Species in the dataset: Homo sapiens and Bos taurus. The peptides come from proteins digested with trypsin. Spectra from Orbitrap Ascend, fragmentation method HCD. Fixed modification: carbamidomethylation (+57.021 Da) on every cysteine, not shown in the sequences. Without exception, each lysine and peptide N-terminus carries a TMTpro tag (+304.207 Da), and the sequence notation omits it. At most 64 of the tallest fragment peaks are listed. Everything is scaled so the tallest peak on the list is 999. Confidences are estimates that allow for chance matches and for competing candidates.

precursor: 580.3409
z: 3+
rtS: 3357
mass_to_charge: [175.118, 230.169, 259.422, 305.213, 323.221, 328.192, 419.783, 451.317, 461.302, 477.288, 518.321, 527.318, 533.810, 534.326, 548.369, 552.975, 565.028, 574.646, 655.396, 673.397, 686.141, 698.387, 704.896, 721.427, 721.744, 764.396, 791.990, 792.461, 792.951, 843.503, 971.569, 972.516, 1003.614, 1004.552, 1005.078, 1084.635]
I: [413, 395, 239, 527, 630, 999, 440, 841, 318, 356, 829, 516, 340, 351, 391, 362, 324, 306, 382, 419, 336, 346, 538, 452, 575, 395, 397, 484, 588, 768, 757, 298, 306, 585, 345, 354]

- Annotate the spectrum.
  y1 +R = 175.118 | y6 = 673.397 | y8 +GL = 843.503 | y9 +Q = 971.569 | y10 +L = 1084.635 | b3 +AAA = 518.321 | b4 +H = 655.396 | b4²⁺ = 328.192 | b7²⁺ +LQG = 477.288 | b8²⁺ +L = 533.810 | whole tag = 305.213

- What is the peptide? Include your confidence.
  AAAHLQGLIQVASR
Match confidence: 99%
Close rivals: none close

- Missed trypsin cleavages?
  Missed sites: 0.

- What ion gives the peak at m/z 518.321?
  m/z 518.321 = b3; the first 3 residues (AAA), charge 1+.

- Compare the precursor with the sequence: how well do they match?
  The computed m/z is 580.3464; the error is therefore -9.5 ppm.